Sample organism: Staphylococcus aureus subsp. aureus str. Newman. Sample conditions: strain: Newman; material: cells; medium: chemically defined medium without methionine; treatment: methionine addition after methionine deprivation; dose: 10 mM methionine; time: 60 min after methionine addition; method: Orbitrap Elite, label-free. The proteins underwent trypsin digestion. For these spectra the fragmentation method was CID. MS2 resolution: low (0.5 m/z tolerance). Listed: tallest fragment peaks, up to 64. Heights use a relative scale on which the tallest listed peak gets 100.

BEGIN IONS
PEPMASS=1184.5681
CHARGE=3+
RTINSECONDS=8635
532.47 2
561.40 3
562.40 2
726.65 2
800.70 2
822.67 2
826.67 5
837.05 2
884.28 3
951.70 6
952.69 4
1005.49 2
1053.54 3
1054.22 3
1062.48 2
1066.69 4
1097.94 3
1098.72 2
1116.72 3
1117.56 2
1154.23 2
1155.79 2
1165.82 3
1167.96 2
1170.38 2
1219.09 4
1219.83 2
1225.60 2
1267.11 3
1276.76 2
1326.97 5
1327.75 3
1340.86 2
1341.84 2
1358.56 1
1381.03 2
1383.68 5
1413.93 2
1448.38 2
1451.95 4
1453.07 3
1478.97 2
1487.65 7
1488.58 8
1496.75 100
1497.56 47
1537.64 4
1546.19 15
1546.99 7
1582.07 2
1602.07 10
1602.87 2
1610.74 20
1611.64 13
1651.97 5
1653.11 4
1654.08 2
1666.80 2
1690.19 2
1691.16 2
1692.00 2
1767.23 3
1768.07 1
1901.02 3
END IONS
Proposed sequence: [Carbamidomethyl]-FKEVPELTDEIANELDAEANTVDEYKENLR
Conf.: 0.60
Other candidates: FK[Carbamidomethyl]EVPELTDEIANELDAEANTVDEYKENLR (0.10)
These differ only in where the modification sits.
Precursor neutral mass: 3550.682 Da
Fragment ions for the leading candidate:
m/z 561.40: b4
m/z 822.67: y6
m/z 826.67: y14^2+
m/z 884.28: y15^2+
m/z 951.70: y7
m/z 952.69: y7 isotope
m/z 1066.69: y8
m/z 1097.94: y19^2+
m/z 1116.72: b9
m/z 1117.56: b9 isotope
m/z 1154.23: y20^2+
m/z 1165.82: y9
m/z 1326.97: y23^2+
m/z 1340.86: b11-18
m/z 1341.84: b11-17
m/z 1451.95: y12
m/z 1453.07: y12 isotope
m/z 1546.19: y27^2+
m/z 1602.07: y28-17^2+
m/z 1610.74: y28^2+
m/z 1651.97: y14
m/z 1653.11: y14 isotope
m/z 1901.02: b16